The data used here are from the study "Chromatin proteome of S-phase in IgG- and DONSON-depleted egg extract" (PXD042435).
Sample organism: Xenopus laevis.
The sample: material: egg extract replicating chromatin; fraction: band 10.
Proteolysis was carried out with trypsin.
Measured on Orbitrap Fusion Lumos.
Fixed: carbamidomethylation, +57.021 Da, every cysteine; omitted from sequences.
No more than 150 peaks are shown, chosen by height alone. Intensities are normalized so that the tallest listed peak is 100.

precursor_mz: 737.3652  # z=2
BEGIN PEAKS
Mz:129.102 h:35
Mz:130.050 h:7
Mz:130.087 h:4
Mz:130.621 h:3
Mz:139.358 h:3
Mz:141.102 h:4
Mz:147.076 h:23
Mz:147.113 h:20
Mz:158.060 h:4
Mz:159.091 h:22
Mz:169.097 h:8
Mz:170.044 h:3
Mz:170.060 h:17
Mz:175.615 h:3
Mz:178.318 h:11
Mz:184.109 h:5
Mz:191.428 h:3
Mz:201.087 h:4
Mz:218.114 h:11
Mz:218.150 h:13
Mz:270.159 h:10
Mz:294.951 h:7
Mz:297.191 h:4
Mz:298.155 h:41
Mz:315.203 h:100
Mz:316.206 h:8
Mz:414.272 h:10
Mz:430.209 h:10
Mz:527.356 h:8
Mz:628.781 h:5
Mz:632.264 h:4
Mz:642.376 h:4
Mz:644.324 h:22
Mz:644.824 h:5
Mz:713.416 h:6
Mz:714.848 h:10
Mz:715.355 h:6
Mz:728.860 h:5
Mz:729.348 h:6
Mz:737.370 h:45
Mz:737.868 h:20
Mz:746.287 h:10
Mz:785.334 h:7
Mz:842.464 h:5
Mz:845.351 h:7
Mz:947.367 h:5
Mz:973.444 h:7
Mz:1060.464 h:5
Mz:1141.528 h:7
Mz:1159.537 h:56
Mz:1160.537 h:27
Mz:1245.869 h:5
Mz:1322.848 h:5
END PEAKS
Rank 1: WKDSDEADLVPAK
P(correct): 99%
Molecular formula: C65H100N16O23
Precursor error: +0.8 ppm
Matched intensity: 65%
Precursor neutral mass: 1472.716 Da
Stretches of unproven order: K2-D3, S4-D5
Fragment matches: y_1-H2O at 129.102 | y_1-NH3 at 130.087 | internal-PA-CO at 141.102 | y_1 at 147.113 | imm W at 159.091 | internal-PA at 169.097 | internal-EA at 201.087 | y_2 at 218.150 | y_3-H2O at 297.191 | b_2-NH3 at 298.155 | y_3 at 315.203 | y_3 iso1 at 316.206 | y_4 at 414.272 | b_3 at 430.209 | y_5 at 527.356 | b_11++ at 628.781 | b_5 at 632.264 | y_6 at 642.376 | y_12++ at 644.324 | y_12++ iso1 at 644.824 | y_7 at 713.416 | precursor-NH3++ at 728.860 | y_8 at 842.464 | b_8 at 947.367 | b_9 at 1060.464 | b_10-H2O at 1141.528 | b_10 at 1159.537 | b_10 iso1 at 1160.537